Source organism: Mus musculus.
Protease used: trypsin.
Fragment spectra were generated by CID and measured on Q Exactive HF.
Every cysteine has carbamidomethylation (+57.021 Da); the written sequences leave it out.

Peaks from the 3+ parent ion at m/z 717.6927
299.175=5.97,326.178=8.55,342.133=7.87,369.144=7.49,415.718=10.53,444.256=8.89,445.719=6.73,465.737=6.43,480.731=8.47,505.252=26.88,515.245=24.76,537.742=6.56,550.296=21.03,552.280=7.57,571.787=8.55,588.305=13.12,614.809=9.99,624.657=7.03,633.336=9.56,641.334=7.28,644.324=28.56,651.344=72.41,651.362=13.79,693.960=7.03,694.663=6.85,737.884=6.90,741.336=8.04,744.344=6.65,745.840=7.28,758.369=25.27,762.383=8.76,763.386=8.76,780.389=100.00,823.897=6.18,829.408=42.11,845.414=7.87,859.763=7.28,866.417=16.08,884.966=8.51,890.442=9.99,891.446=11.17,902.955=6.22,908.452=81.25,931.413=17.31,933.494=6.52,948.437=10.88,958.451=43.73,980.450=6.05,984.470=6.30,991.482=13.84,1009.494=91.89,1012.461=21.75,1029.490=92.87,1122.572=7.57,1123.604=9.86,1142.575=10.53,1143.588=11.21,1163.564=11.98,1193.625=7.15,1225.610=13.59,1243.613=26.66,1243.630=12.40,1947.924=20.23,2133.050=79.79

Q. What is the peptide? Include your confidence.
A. {"KSDLEANAEALTQETDFLR": "99%"}

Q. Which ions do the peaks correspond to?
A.
780.39 y6
1029.49 b10
1009.49 y8
908.45 y7
651.34 y5
958.45 b9
829.41 b8
644.32 b6
505.25 y8^2+
1243.61 b12
758.37 b7
515.25 b10^2+
1012.46 b10-NH3
550.30 y4
991.48 y8-H2O
1225.61 b12-H2O
588.31 y10-H2O^2+
1143.59 b11 isotope
891.45 y7-H2O isotope
1142.58 b11
890.44 y7-H2O
633.34 y5-H2O
762.38 y6-H2O
326.18 y5^2+
571.79 b11^2+
741.34 b7-NH3
845.41 y15-H2O^2+
1122.57 y9
1193.63 y10
445.72 y7-H2O^2+
980.45 b18-NH3^2+

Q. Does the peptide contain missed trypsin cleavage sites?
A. n = 1; after K1.

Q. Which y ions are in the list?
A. y4, y5, y6, y7, y8, y9 and y10.

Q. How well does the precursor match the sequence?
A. With a calculated m/z of 717.6903, the error comes to +3.3 ppm.

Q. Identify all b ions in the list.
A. b6, b7, b8, b9, b10, b11 and b12.